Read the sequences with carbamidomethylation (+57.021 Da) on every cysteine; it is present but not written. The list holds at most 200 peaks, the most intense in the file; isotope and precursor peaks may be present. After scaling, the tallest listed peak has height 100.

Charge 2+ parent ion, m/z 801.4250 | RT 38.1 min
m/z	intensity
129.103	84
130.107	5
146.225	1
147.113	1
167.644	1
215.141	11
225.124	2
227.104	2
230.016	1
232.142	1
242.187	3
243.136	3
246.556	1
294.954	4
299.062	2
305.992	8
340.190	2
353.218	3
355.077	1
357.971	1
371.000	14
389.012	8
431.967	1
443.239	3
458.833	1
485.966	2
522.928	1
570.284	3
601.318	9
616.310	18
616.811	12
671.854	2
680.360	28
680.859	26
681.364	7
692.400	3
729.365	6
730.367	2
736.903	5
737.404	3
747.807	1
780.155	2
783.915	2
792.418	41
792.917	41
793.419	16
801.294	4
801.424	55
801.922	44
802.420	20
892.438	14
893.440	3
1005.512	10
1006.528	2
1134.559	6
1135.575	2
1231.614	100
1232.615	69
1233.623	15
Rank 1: Q[Deamidated]IKPELYQGTGPGGR
Match probability: 0.99
Chemical formula: C70H112N20O23 | Monoisotopic mass: 1600.8209 Da | Precursor mass error: +9.1 ppm | Source protein: Synaptotagmin-3 (SYT3, Q9BQG1) | Protein's organism: Homo sapiens | Measured neutral mass: 1600.835 Da | Residues the ladder does not order: G9-T10, G11-G13, G14-R15
Fragment assignments:
215.141 → a2+
225.124 → b2-H2O+
227.104 → internal PE
232.142 → y2+
242.187 → internal IK
243.136 → b2+
340.190 → internal PEL
353.218 → b3-H2O+
443.239 → y5+
601.318 → y7+
616.310 → y12++
616.811 → y12++ isotope
671.854 → y13-NH3++
680.360 → y13++
680.859 → y13++ isotope
681.364 → y13++ 2nd isotope
692.400 → b6-H2O+
729.365 → y8+
730.367 → y8+ isotope
736.903 → y14++
737.404 → y14++ isotope
792.418 → precursor-H2O++
792.917 → precursor-H2O++ isotope
793.419 → precursor-H2O++ 2nd isotope
801.424 → precursor++
801.922 → precursor++ isotope
802.420 → precursor++ 2nd isotope
892.438 → y9+
893.440 → y9+ isotope
1005.512 → y10+
1134.559 → y11+
1231.614 → y12+
1232.615 → y12+ isotope
1233.623 → y12+ 2nd isotope

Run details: The specimen is from Homo sapiens. Ion dissociation was performed by HCD.